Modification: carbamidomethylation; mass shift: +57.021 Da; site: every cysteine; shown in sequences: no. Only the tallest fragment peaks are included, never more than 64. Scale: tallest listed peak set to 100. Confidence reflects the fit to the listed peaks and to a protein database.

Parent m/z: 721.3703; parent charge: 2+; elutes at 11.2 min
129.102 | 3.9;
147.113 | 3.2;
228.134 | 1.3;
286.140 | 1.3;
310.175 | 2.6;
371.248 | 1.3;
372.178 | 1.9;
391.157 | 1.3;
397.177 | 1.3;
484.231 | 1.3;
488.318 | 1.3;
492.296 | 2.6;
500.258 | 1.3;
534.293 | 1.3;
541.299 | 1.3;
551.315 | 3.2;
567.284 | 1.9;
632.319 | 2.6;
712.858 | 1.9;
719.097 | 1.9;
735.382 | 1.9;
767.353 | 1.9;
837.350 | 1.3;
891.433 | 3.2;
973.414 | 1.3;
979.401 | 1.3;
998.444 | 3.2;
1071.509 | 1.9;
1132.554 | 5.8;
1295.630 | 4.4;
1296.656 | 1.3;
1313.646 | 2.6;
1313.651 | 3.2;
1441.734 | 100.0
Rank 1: KGGKEEFDQLYK, probability 90%
PTMs: none; Formula: C65H100N16O21; Calculated mass: 1440.7249 Da; Bond coverage: 5 of 11; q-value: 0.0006; Precursor neutral mass: 1440.726 Da; Residues whose order the peaks leave open: G2-K4, E5-D8, Q9-L10
Identified fragments:
y1-18 129.102
y1 147.113
y2 310.175
y4-17 534.293
y4 551.315
parent-17^2 712.858
b8 891.433
y8 1071.509
b10 1132.554
b11 1295.630
y11 1313.646
parent 1441.734

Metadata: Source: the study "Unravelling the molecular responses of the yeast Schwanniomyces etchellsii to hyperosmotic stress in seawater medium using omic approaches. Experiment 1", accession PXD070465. Experimental condition: organism: Schwanniomyces etchellsii; strain: CECT 11406; material: yeast cells. Protease used: trypsin. Run on TripleTOF 6600+.